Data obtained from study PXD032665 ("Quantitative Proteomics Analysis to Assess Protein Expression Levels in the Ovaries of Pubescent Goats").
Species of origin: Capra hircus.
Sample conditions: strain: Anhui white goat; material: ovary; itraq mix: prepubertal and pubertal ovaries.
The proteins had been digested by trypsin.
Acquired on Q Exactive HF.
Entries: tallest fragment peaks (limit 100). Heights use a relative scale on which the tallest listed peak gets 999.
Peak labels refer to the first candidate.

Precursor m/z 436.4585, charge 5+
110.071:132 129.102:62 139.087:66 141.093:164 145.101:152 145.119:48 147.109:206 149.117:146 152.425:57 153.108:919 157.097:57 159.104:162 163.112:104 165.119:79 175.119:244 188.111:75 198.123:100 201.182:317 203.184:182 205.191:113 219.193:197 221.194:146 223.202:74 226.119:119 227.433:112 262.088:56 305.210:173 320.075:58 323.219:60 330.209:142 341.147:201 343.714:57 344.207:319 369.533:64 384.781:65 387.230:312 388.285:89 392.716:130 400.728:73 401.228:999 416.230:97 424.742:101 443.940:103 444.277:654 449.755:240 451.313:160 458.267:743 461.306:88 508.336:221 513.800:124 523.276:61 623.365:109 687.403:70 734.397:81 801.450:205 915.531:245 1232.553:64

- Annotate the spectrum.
  451.313 -> y(1) +K[iTRAQ8plex], 508.336 -> y(2) +G, 623.365 -> y(3) +D, 424.742 -> y(5)²⁺ +PQ, 461.306 -> b(1) +[iTRAQ8plex]-R, 687.403 -> b(3) +PE, 344.207 -> b(3)²⁺, 801.450 -> b(4) +N, 401.228 -> b(4)²⁺, 449.755 -> b(5)²⁺ +P, 444.277 -> b(6)³⁺ +K[iTRAQ8plex], 734.397 -> y(4)-NH3, 416.230 -> y(5)-NH3²⁺, 392.716 -> b(4)-NH3²⁺, 341.147 -> PEN internal, 305.210 -> whole tag

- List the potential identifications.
  [iTRAQ8plex]-RPENPK[iTRAQ8plex]PQDGK[iTRAQ8plex]
How sure: 99%
Alternative assignments: nothing close

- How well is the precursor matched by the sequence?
  The theoretical value, m/z 436.4610, yields a relative error of -5.7 ppm.